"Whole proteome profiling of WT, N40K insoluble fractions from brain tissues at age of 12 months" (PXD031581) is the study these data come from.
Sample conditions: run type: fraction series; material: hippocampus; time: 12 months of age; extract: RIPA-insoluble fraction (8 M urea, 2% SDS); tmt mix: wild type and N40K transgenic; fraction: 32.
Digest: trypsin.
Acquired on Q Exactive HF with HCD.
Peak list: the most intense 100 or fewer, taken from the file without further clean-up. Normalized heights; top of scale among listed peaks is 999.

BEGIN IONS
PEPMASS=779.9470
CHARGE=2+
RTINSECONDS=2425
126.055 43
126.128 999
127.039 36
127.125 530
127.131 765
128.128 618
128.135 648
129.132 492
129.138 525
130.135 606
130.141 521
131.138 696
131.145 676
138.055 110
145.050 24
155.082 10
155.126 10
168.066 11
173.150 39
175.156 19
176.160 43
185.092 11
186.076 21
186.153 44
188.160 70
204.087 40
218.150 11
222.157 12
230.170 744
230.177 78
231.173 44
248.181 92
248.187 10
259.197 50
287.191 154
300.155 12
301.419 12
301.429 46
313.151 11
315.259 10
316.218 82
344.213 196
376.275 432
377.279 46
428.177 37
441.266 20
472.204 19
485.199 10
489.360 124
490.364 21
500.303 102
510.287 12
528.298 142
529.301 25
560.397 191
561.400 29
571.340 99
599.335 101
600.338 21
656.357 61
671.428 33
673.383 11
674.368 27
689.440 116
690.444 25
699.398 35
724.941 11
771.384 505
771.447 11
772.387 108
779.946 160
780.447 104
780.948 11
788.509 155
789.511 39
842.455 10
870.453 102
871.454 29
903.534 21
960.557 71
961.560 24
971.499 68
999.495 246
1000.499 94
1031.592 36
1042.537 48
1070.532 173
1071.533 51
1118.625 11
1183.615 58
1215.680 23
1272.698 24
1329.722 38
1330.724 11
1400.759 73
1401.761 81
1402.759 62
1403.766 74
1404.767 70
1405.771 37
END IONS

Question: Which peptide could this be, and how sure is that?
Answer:
#1 (+229.16)-GGPSAGDVEAIK(+229.16) (confidence 99%)

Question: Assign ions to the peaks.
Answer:
* 126.128 = reporter
* 127.125 = reporter
* 127.131 = reporter
* 128.128 = reporter
* 128.135 = reporter
* 129.132 = reporter
* 129.138 = reporter
* 130.135 = reporter
* 130.141 = reporter
* 131.138 = reporter
* 131.145 = reporter
* 155.082 = internal-GP
* 185.092 = internal-PS
* 230.170 = cleaved tag
* 231.173 = cleaved tag+i
* 259.197 = a1
* 287.191 = b1
* 300.155 = internal-VEA
* 313.151 = internal-GPSA
* 316.218 = a2
* 344.213 = b2
* 376.275 = y1
* 377.279 = y1+i
* 428.177 = internal-PSAGD
* 441.266 = b3
* 489.360 = y2
* 490.364 = y2+i
* 500.303 = a4
* 510.287 = b4-18
* 528.298 = b4
* 529.301 = b4+i
* 560.397 = y3
* 561.400 = y3+i
* 571.340 = a5
* 599.335 = b5
* 600.338 = b5+i
* 656.357 = b6
* 671.428 = y4-18
* 689.440 = y4
* 690.444 = y4+i
* 771.384 = b7
* 772.387 = b7+i
* 779.946 = precursor^2
* 780.447 = precursor^2+i
* 780.948 = precursor^2+2i
* 788.509 = y5
* 789.511 = y5+i
* 842.455 = a8
* 870.453 = b8
* 871.454 = b8+i
* 903.534 = y6
* 960.557 = y7
* 961.560 = y7+i
* 971.499 = a9
* 999.495 = b9
* 1000.499 = b9+i
* 1031.592 = y8
* 1042.537 = a10
* 1070.532 = b10
* 1071.533 = b10+i
* 1118.625 = y9
* 1183.615 = b11
* 1215.680 = y10
* 1272.698 = y11

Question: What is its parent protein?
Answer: U2 small nuclear ribonucleoprotein A' (Snrpa1, P57784), residues 194 to 205.

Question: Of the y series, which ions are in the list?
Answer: y1, y2, y3, y4, y5, y6, y7, y8, y9, y10 and y11.

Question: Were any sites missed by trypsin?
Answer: None were missed.